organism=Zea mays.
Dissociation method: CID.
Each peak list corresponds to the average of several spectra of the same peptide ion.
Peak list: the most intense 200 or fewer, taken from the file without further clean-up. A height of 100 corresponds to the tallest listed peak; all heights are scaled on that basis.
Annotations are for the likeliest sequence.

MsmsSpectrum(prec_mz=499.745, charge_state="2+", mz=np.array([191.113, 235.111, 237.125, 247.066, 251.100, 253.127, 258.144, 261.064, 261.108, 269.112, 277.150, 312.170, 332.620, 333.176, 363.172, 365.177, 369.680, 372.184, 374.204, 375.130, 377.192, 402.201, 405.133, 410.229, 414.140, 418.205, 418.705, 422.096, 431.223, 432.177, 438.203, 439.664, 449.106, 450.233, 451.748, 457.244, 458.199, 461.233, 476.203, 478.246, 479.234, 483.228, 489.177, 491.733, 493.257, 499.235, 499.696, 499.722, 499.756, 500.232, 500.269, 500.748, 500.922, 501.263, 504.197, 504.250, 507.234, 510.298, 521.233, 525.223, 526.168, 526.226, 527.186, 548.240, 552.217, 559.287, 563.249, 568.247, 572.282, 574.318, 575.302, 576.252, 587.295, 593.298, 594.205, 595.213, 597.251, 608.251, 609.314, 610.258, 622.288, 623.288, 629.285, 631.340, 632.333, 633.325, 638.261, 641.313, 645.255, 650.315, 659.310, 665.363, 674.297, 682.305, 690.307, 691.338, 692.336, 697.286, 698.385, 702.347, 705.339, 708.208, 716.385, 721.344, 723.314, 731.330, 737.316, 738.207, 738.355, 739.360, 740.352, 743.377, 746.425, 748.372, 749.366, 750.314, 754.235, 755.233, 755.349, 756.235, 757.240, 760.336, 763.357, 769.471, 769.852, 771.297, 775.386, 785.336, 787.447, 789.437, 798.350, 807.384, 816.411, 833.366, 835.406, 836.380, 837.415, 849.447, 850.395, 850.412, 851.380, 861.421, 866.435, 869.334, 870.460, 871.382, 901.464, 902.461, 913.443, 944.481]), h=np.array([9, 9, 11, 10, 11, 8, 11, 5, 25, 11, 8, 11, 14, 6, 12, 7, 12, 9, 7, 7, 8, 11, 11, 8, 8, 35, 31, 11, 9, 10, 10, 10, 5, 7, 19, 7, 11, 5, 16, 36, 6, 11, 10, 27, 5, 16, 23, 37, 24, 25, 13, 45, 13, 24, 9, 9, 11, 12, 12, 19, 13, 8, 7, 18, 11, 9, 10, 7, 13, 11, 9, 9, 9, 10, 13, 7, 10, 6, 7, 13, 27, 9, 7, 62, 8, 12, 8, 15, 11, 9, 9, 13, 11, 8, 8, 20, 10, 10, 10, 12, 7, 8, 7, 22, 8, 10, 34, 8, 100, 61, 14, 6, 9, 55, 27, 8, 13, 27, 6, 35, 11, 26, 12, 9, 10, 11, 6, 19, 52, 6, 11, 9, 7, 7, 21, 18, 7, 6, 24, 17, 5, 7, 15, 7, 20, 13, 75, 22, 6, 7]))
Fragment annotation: 377.192 [y3+ +TEK], 478.246 [y4+ +T], 641.313 [y5+ +Y], 738.355 [y6+ +P], 369.680 [y6++], 835.406 [y7+ +P], 418.205 [y7++], 521.233 [b4+], 622.288 [b5+ +T], 723.314 [b6+ +T], 258.144 [y2-H2O+], 721.344 [y6-NH3+], 418.705 [y7++ isotope], 623.288 [b5+ isotope], 739.360 [y6+ isotope], 740.352 [y6+ 2nd isotope]
Possible identities:
#1 YPPYTTEK (0.99)
Elemental formula: C47H67N9O15
Bond coverage: 6 of 7
Residues whose order the peaks leave open: E7-K8